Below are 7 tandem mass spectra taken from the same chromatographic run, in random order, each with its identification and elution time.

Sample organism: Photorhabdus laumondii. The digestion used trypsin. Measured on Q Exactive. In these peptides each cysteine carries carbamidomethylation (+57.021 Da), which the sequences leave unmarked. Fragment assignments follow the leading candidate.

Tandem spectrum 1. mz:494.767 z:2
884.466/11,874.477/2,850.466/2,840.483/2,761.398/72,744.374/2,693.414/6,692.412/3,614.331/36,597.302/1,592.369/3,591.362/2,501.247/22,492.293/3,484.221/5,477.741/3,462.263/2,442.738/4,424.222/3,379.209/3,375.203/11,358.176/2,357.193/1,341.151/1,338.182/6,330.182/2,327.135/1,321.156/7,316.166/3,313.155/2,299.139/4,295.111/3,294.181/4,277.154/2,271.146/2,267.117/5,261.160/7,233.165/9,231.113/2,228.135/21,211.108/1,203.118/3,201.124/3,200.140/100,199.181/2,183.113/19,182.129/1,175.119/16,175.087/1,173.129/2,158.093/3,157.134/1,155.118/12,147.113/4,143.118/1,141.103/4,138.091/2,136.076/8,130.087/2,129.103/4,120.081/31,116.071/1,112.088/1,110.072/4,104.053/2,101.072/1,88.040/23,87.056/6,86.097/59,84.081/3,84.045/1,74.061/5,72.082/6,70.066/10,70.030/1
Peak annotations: {"86.097": "Imm-L/I", "87.056": "a1", "112.088": "Imm-R-NH3", "120.081": "Imm-F", "136.076": "Imm-Y", "158.093": "y1-NH3", "175.119": "y1", "200.140": "a2", "211.108": "b2-NH3", "228.135": "b2", "233.165": "int. LF-CO", "261.160": "int. LF", "277.154": "int. LY", "299.139": "int. YY-CO", "321.156": "y2-NH3", "327.135": "int. YY", "338.182": "y2", "357.193": "b3-H2O", "358.176": "b3-NH3", "375.203": "b3", "424.222": "int. FLY", "484.221": "y3-NH3", "501.247": "y3", "597.302": "y4-NH3", "614.331": "y4", "744.374": "y5-NH3", "761.398": "y5", "874.477": "y6"}
Leading candidate: NLFLYYR [very high, 99%]
tR = 47.0 min

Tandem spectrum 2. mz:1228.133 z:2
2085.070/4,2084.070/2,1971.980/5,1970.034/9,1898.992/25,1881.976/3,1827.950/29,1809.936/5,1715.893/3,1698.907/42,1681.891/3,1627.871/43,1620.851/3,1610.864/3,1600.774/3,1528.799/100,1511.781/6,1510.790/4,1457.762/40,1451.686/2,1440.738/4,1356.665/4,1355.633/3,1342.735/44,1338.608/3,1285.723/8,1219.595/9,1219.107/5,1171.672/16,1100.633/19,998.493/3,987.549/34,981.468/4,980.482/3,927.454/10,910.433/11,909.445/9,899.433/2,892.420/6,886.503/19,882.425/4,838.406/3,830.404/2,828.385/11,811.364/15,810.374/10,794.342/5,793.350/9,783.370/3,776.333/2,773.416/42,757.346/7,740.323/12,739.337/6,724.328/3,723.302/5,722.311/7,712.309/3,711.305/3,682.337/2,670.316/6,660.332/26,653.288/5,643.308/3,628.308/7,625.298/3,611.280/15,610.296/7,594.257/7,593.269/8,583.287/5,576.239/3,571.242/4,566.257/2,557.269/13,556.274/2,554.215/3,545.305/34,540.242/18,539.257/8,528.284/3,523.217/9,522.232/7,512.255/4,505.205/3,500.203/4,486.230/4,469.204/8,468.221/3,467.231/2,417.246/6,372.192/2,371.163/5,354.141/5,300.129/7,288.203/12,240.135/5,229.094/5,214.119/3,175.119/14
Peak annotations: {"175.119": "y1", "214.119": "int. VN", "229.094": "int. NN", "240.135": "b3-H2O", "288.203": "y2", "300.129": "int. NNA", "371.163": "int. NNAA", "372.192": "b4", "417.246": "y3", "468.221": "b5-H2O", "469.204": "b5-NH3", "486.230": "b5", "539.257": "b6-H2O", "540.242": "b6-NH3", "545.305": "y4", "557.269": "b6", "610.296": "b7-H2O", "611.280": "b7-NH3", "628.308": "b7", "643.308": "y5-NH3", "660.332": "y5", "739.337": "b8-H2O", "740.323": "b8-NH3", "757.346": "b8", "773.416": "y6", "810.374": "b9-H2O", "811.364": "b9-NH3", "828.385": "b9", "886.503": "y7", "909.445": "b10-H2O", "910.433": "b10-NH3", "927.454": "b10", "980.482": "b11-H2O", "981.468": "b11-NH3", "987.549": "y8", "998.493": "b11", "1100.633": "y9", "1171.672": "y10", "1285.723": "y11", "1342.735": "y12", "1355.633": "b15", "1440.738": "y13-NH3", "1451.686": "b16-NH3", "1457.762": "y13", "1510.790": "y14-H2O", "1511.781": "y14-NH3", "1528.799": "y14", "1627.871": "y15", "1681.891": "y16-NH3", "1698.907": "y16", "1809.936": "y17-H2O", "1827.950": "y17", "1898.992": "y18", "1970.034": "y19", "2084.070": "y20", "2085.070": "y20 iso1"}
Leading candidate: GTVNNAAEAVADGNALTILDQEIR [high, 90%]
tR = 67.7 min

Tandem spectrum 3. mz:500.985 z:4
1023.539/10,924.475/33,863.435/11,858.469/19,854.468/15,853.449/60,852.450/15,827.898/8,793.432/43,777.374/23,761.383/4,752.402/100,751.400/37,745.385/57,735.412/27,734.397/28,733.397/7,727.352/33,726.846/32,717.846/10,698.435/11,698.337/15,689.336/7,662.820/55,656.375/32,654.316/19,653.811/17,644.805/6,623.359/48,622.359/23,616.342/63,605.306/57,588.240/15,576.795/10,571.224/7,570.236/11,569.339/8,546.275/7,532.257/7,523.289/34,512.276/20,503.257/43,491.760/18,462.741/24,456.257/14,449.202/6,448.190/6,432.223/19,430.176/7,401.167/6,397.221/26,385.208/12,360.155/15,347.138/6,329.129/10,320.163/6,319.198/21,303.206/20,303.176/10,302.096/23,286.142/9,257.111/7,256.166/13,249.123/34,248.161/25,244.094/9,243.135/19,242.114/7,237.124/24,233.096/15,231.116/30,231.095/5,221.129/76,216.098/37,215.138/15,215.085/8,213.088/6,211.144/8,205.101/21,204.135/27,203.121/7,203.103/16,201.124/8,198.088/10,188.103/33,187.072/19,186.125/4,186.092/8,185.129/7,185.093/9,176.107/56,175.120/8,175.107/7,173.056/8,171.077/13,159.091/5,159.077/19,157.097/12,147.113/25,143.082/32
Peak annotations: {"147.113": "y1", "188.103": "a2", "198.088": "b2-H2O", "216.098": "b2", "244.094": "int. GAD", "248.161": "y2", "286.142": "int. GEV", "302.096": "int. DGE", "319.198": "y3", "329.129": "b3-H2O", "347.138": "b3", "360.155": "int. EVM", "397.221": "y7^2", "401.167": "int. DGEV", "430.176": "b4-H2O", "448.190": "b4", "456.257": "y4", "462.741": "y8^2", "512.276": "y9^2", "569.339": "y5", "576.795": "y10^2", "588.240": "b6-H2O", "605.306": "y11^2", "653.811": "y12-H2O^2", "654.316": "y12-NH3^2", "656.375": "y6", "662.820": "y12^2", "689.336": "y13-H2O^2", "698.337": "y13^2", "717.846": "y14-H2O^2", "726.846": "y14^2", "727.352": "y14^2 iso1", "777.374": "y15^2", "793.432": "y7", "827.898": "y16^2", "924.475": "y8", "1023.539": "y9"}
Leading candidate: NTMTTGADGEVMHSLHATK [very high, 99%]
Apparently also in the isolation window: AALELAEQR, 2+, precursor 500.78. Ions: b2 143.082, y1 175.120, b3 256.166, y2 303.176, b4 385.208, y3 432.223, y4 503.257, y5 616.342, y6 745.385, y7 858.469
tR = 24.4 min

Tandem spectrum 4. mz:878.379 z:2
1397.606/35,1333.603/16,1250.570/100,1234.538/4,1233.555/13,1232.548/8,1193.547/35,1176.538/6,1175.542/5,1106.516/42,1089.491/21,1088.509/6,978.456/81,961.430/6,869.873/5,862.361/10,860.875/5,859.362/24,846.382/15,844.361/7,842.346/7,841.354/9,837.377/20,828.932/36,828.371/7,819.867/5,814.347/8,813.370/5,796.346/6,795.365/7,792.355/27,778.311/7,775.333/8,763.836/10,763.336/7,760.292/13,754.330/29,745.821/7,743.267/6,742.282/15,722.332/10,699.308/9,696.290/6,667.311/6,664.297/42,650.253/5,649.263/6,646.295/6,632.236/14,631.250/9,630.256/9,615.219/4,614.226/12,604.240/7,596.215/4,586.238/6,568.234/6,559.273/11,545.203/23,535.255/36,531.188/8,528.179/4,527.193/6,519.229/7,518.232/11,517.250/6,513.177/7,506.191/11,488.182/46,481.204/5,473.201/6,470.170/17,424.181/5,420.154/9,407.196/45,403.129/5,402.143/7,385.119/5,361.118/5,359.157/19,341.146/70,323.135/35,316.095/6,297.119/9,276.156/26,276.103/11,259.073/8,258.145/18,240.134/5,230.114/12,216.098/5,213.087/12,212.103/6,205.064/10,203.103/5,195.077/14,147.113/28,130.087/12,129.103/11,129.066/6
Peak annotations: {"129.103": "y1-H2O", "130.087": "y1-NH3", "147.113": "y1", "203.103": "a2", "205.064": "int. M(+15.99)G", "212.103": "int. TQ-H2O", "213.087": "b2-H2O", "216.098": "int. SQ", "230.114": "int. TQ", "258.145": "y2-H2O", "276.103": "int. QM(+15.99)", "276.156": "y2", "341.146": "b3-H2O", "359.157": "b3", "407.196": "y3", "420.154": "int. QM(+15.99)GS", "473.201": "int. SQEQ", "488.182": "b4-H2O", "506.191": "b4", "517.250": "y4-H2O", "518.232": "y4-NH3", "519.229": "y4-NH3 iso1", "535.255": "y4", "545.203": "b5-H2O", "632.236": "b6-H2O", "664.297": "y5", "667.311": "y12-CH4SO^2", "699.308": "y12^2", "754.330": "y13-H2O^2", "760.292": "b7-H2O", "763.336": "y13^2", "763.836": "y13^2 iso1", "775.333": "y6-NH3", "778.311": "b7", "792.355": "y6", "813.370": "b8-CH4SO", "846.382": "precursor-CH4SO^2", "859.362": "b8-H2O", "862.361": "y7-NH3", "869.873": "precursor-NH3^2", "961.430": "y8-NH3", "978.456": "y8", "1088.509": "y9-H2O", "1089.491": "y9-NH3", "1106.516": "y9", "1175.542": "y10-H2O", "1176.538": "y10-H2O iso1", "1193.547": "y10", "1232.548": "y11-H2O", "1250.570": "y11", "1333.603": "y12-CH4SO", "1397.606": "y12"}
Leading candidate: ETQM(+15.99)GSQVSQEQMEK [very high, 99%]
tR = 13.2 min

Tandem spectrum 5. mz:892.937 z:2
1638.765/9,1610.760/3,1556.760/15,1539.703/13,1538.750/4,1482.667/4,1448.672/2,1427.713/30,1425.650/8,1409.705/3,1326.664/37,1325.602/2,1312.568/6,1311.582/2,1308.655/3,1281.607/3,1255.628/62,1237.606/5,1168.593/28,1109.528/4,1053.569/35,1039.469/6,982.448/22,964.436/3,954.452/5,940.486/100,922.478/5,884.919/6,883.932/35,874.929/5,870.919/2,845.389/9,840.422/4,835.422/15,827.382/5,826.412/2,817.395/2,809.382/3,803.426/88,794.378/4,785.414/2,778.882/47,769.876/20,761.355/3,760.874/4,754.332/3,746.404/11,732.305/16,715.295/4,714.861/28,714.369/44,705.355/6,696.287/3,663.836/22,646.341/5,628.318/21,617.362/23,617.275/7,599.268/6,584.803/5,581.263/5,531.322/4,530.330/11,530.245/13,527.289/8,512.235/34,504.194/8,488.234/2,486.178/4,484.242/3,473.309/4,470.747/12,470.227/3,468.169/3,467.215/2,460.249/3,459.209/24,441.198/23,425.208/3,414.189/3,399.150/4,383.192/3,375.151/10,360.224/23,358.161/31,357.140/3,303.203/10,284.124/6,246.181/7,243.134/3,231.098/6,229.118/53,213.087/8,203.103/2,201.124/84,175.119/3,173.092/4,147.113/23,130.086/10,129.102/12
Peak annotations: {"129.102": "y1-H2O", "130.086": "y1-NH3", "147.113": "y1", "173.092": "int. TA", "201.124": "a2", "203.103": "int. ET-CO", "213.087": "int. ET-H2O", "229.118": "b2", "231.098": "int. ET", "243.134": "int. IE", "246.181": "y2", "303.203": "y3", "358.161": "b3", "360.224": "y4", "375.151": "int. TASD", "441.198": "b4-H2O", "459.209": "b4", "470.747": "y10^2", "473.309": "y5", "512.235": "b5-H2O", "527.289": "y11^2", "530.245": "b5", "530.330": "y6", "584.803": "y12^2", "599.268": "b6-H2O", "617.275": "b6", "617.362": "y7", "628.318": "y13^2", "663.836": "y14^2", "705.355": "y15-H2O^2", "732.305": "b7", "746.404": "y8", "769.876": "y16-H2O^2", "778.882": "y16^2", "785.414": "y9-H2O", "803.426": "y9", "817.395": "a8", "826.412": "y17-H2O^2", "827.382": "b8-H2O", "835.422": "y17^2", "845.389": "b8", "883.932": "precursor-H2O^2", "922.478": "y10-H2O", "940.486": "y10", "954.452": "a9", "964.436": "b9-H2O", "982.448": "b9", "1039.469": "b10", "1053.569": "y11", "1168.593": "y12", "1255.628": "y13", "1308.655": "y14-H2O", "1312.568": "b13", "1326.664": "y14", "1409.705": "y15-H2O", "1425.650": "b14", "1427.713": "y15", "1482.667": "b15", "1538.750": "y16-H2O", "1539.703": "b16", "1556.760": "y16", "1610.760": "a17", "1638.765": "b17"}
Leading candidate: DIETASDIHGESGLGGVK [very high, 99%]
tR = 27.8 min

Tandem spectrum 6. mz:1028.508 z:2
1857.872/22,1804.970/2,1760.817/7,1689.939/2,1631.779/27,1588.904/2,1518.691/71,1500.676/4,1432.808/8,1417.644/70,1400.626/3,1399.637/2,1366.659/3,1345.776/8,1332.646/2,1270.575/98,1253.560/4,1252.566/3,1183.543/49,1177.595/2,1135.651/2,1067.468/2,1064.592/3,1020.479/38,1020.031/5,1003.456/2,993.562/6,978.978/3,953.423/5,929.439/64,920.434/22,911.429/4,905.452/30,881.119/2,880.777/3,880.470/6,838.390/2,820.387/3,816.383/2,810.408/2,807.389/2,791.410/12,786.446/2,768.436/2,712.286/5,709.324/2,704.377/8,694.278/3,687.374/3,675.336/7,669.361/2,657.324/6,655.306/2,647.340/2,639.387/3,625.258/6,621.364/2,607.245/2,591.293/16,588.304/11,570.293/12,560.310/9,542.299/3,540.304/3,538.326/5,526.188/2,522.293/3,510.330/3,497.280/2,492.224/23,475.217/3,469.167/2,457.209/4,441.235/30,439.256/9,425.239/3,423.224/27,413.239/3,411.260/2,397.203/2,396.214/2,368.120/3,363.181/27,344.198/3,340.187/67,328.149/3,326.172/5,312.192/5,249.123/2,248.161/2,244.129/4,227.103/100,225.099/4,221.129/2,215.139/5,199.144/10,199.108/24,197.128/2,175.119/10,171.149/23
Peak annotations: {"171.149": "a2", "175.119": "y1", "197.128": "int. VP", "199.108": "int. PE-CO", "199.144": "b2", "215.139": "int. LT", "221.129": "int. TF-CO", "227.103": "int. PE", "249.123": "int. TF", "326.172": "int. VPE", "340.187": "int. PEL", "363.181": "y3", "425.239": "b4", "439.256": "int. VPEL", "441.235": "int. PELT", "492.224": "y4", "510.330": "a5", "538.326": "b5", "588.304": "int. PELTF", "591.293": "y5", "621.364": "b6-H2O", "675.336": "int. PELTFS", "704.377": "y6", "709.324": "y12^2", "768.436": "b7-H2O", "786.446": "b7", "791.410": "y7", "807.389": "y14-H2O^2", "905.452": "y8", "920.434": "y16-H2O^2", "929.439": "y16^2", "978.978": "y17^2", "1003.456": "y9-NH3", "1020.479": "y9", "1183.543": "y10", "1252.566": "y11-H2O", "1253.560": "y11-H2O iso1", "1270.575": "y11", "1399.637": "y12-H2O", "1400.626": "y12-NH3", "1417.644": "y12", "1500.676": "y13-H2O", "1518.691": "y13", "1631.779": "y14", "1760.817": "y15", "1857.872": "y16"}
Leading candidate: VVPELTFSYDNSLVEGMR [very high, 99%]
tR = 64.0 min

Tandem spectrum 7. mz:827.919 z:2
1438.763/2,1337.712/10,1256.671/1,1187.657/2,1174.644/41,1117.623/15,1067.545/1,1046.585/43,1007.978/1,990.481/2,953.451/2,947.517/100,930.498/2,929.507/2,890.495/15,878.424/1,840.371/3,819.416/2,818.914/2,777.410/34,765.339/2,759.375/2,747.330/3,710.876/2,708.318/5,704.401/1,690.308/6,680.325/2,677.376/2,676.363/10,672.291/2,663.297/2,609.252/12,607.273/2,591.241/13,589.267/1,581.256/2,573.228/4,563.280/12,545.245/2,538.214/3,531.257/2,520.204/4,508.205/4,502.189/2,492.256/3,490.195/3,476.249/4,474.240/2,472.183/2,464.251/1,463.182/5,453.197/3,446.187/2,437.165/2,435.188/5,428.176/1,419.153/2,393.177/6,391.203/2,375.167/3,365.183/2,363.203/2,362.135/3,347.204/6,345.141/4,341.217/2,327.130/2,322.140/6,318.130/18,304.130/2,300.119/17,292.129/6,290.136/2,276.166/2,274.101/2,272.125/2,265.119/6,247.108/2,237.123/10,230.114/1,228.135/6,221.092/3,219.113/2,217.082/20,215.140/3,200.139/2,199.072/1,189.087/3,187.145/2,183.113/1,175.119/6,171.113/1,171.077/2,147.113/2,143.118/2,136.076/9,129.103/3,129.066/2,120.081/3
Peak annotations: {"129.066": "int. GA", "136.076": "Imm-Y", "143.118": "int. AV-CO", "171.113": "int. AV", "175.119": "y1", "187.145": "int. IT-CO", "189.087": "a2", "199.072": "b2-H2O", "215.140": "int. IT", "217.082": "b2", "221.092": "int. YG", "228.135": "int. GAV", "237.123": "int. TY-CO", "247.108": "int. TY-H2O", "265.119": "int. TY", "276.166": "y2", "290.136": "a3", "292.129": "int. YGA", "300.119": "b3-H2O", "304.130": "int. TYG-H2O", "318.130": "b3", "322.140": "int. TYG", "341.217": "int. AVGI", "347.204": "y3", "391.203": "int. YGAV", "393.177": "int. TYGA", "437.165": "int. DTYG", "463.182": "b4-H2O", "476.249": "y4", "520.204": "b5-H2O", "538.214": "b5", "563.280": "y5", "581.256": "a6", "591.241": "b6-H2O", "609.252": "b6", "676.363": "y6", "677.376": "y6 iso1", "680.325": "a7", "690.308": "b7-H2O", "708.318": "b7", "710.876": "y14-H2O^2", "747.330": "b8-H2O", "765.339": "b8", "777.410": "y7", "818.914": "precursor-H2O^2", "819.416": "precursor-H2O^2 iso1", "878.424": "b9", "890.495": "y8", "929.507": "y9-H2O", "930.498": "y9-NH3", "947.517": "y9", "1046.585": "y10", "1117.623": "y11", "1174.644": "y12", "1337.712": "y13", "1438.763": "y14"}
Leading candidate: TDTYGAVGITLSEATR [very high, 99%]
tR = 45.8 min